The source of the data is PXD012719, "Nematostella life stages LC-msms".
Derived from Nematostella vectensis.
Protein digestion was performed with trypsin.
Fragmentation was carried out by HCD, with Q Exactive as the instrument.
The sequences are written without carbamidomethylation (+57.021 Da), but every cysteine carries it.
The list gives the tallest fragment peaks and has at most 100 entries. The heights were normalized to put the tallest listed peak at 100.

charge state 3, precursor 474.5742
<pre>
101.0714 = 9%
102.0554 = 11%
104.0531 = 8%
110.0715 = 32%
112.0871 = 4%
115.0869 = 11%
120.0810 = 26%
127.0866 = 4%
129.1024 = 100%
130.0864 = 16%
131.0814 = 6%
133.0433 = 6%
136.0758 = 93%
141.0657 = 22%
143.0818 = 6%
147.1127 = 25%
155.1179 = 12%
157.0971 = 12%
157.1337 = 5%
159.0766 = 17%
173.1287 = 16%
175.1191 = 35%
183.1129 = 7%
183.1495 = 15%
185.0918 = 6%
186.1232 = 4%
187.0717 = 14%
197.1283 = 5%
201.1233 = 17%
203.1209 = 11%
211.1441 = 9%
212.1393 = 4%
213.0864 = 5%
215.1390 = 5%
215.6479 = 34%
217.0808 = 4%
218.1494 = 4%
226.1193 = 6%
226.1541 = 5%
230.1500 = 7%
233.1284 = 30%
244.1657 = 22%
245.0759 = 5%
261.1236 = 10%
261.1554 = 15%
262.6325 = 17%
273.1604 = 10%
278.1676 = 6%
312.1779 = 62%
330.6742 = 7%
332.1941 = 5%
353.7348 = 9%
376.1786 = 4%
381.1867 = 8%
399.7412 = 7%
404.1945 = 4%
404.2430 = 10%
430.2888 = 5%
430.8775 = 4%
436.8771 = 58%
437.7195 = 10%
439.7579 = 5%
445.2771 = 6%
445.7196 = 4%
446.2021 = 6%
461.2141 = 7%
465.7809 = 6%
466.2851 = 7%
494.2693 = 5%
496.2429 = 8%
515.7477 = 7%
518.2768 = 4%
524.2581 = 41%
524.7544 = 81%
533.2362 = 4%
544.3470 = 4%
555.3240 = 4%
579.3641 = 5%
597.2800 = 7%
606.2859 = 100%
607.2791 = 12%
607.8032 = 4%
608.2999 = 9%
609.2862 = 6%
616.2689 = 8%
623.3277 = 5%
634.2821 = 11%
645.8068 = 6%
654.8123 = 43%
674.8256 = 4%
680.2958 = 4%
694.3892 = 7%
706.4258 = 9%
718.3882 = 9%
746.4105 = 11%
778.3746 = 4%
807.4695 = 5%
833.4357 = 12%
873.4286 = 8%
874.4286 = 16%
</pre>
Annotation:
175.1191 y1 +R
430.2888 y3 +VR
215.6479 y3²⁺
273.1604 y4²⁺ +D
330.6742 y5²⁺ +D
445.7196 y7²⁺ +TE
496.2429 y8²⁺ +T
524.7544 y9²⁺ +G
606.2859 y10²⁺ +Y
654.8123 y11²⁺ +P
436.8771 y11³⁺
211.1441 b2 +LP
515.7477 y9-H2O²⁺
597.2800 y10-H2O²⁺
645.8068 y11-H2O²⁺
183.1495 a2
102.0554 imm. E
112.0871 imm. R-NH3
136.0758 imm. Y
Putative IDs:
1) LPYGTTEDDVRR, 99%
PTMs: none; Chemical formula: C60H96N18O22; Share of listed intensity explained: 37%; Bond coverage: 9 of 11; Protein: RRM domain-containing protein (NEMVEDRAFT_v1g108976, A7S8T7); Protein positions: 10-21; Organism: Nematostella vectensis; Residues the ladder does not order: T6-E7, V10-R11